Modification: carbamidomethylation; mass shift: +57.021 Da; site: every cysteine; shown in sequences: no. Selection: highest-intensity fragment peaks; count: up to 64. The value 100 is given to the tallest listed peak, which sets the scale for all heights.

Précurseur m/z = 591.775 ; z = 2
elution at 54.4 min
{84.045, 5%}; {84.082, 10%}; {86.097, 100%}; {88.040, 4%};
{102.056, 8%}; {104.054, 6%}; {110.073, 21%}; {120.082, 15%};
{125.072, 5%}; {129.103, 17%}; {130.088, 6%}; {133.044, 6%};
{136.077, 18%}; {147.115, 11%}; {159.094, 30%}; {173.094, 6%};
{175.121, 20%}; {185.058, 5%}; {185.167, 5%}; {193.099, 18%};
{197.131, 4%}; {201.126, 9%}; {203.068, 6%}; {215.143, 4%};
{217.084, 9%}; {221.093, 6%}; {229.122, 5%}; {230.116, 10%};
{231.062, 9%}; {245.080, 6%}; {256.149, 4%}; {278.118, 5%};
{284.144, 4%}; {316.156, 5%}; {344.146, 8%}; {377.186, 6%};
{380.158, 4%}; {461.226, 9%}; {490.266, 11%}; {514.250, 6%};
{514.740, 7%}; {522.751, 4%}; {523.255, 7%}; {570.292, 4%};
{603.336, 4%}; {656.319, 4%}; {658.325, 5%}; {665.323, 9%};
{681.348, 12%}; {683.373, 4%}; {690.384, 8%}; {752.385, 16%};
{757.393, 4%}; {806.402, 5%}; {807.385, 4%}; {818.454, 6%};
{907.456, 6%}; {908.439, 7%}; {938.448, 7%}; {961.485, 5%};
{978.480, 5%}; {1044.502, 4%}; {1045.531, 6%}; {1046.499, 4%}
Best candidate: DEWAGCFGIK
Match confidence: 70%
Other contenders: something unlisted, probability 30%
Observed mass: 1181.535 Da
Matched peaks: y1 (147.115), y6 (681.348), y7 (752.385), b2 (245.080), y1-H2O (129.103), y1-NH3 (130.088), y8-NH3²⁺ (461.226), a1 (88.040), a2 (217.084), Imm-E-H2O (84.045), Imm-K-NH3 (84.082), Imm-L/I (86.097), Imm-E (102.056), Imm-F (120.082), Imm-C(cam) (133.044), Imm-W (159.094)

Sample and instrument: Sample species: Homo sapiens. Sample conditions: strain: HK-2; material: cells. Enzyme used for proteolysis: trypsin. The instrument was Q Exactive, and the fragmentation method was HCD.